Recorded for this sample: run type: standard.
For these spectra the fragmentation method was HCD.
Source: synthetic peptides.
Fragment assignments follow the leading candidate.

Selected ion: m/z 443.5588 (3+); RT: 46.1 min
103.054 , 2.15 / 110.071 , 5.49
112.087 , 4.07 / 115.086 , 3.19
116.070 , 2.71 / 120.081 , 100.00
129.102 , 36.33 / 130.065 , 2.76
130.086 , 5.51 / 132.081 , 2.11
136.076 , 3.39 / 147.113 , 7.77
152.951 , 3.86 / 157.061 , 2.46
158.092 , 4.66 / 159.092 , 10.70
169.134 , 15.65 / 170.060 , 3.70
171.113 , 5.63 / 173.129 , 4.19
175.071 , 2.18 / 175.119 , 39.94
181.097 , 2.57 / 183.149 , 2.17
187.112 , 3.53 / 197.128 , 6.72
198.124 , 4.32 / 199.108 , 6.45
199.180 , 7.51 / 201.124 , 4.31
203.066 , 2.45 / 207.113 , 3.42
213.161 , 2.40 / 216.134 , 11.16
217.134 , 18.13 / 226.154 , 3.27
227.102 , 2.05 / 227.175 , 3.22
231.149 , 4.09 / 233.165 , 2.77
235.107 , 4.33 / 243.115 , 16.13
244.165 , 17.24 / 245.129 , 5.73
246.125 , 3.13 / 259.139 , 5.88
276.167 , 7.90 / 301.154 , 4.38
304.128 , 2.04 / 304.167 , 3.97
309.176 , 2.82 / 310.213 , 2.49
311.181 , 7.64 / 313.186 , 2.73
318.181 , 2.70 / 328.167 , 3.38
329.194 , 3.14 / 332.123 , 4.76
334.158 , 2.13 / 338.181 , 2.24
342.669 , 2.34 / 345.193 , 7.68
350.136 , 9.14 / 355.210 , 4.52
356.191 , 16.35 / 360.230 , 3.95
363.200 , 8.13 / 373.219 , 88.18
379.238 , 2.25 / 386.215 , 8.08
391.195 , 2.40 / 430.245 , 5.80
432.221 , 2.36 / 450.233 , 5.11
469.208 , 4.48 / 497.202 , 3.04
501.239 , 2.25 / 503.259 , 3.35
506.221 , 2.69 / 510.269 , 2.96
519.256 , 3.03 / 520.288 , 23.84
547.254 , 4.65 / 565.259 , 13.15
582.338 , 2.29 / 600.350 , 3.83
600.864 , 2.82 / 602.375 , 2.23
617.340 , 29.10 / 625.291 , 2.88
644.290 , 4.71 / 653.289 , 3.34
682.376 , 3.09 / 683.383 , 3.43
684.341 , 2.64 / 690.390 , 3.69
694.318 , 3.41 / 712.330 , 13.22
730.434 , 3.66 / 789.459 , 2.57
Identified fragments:
- 175.119: y1 +R
- 276.167: y2 +T
- 373.219: y3 +P
- 187.112: y3^2
- 520.288: y4 +F
- 617.340: y5 +P
- 309.176: y5^2
- 216.134: b2 +SK
- 363.200: b3 +F
- 450.233: b4 +S
- 565.259: b5 +D
- 712.330: b6 +F
- 158.092: y1-17
- 259.139: y2-17
- 355.210: y3-18
- 356.191: y3-17
- 503.259: y4-17
- 198.124: b2-18
- 199.108: b2-17
- 345.193: b3-18
- 432.221: b4-18
- 547.254: b5-18
- 694.318: b6-18
- 175.071: int. SD-28
- 203.066: int. SD
- 207.113: int. FS-28
- 217.134: int. FP-28
- 235.107: int. FS
- 245.129: int. FP
- 332.123: int. FSD-18
- 350.136: int. FSD
- 497.202: int. FSDF
- 112.087: immonium R-17
- 120.081: immonium F
Potential peptides:
1. SKFSDFPFPTR	near certain
Elemental formula: C63H89N15O17
Precursor error: -1.1 ppm
Intensity explained: 60%
Bonds covered: 9 of 10
Order taken from the database: S1-K2